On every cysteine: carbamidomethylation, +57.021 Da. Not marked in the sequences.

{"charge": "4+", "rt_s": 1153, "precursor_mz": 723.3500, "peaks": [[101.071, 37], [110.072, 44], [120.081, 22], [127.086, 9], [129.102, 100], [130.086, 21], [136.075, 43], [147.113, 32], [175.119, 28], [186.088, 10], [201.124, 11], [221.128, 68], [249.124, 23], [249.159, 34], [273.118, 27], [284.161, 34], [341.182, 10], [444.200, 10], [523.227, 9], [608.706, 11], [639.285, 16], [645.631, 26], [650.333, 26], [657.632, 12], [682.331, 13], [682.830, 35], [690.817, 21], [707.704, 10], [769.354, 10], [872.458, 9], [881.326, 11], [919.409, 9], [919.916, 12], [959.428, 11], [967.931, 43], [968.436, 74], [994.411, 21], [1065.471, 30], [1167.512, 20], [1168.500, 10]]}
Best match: TSIVQAAAGGVPGGGSNNGKTPVCHQCHK selected as M+1 [outside chance] / TSIVQAAAGGVPGGGSNN(+0.98)GKTPVCHQCHK [outside chance] / TSIVQ(+0.98)AAAGGVPGGGSNNGKTPVCHQCHK [outside chance]
Explained peaks, taking the likeliest candidate: 101.07: immonium Q | 110.07: immonium H | 129.10: y1-H2O | 130.09: y1-NH3 | 147.11: y1 | 186.09: internal AGG | 284.16: b3-H2O | 444.20: y3 | 639.29: y10-NH3++ | 645.63: y18+++ | 919.41: y17++ | 919.92: y17++ iso1 | 959.43: y18-NH3++ | 967.93: y18++ | 968.44: y7 | 1065.47: y8

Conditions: Species of origin: Homo sapiens. The sample: material: fibroblast cells; treatment: interleukin 1-beta; extract: nuclear protein fraction; method: data-dependent LC-MS/MS, Q Exactive, label-free. The proteins had been digested by trypsin. Peptide fragmentation: HCD.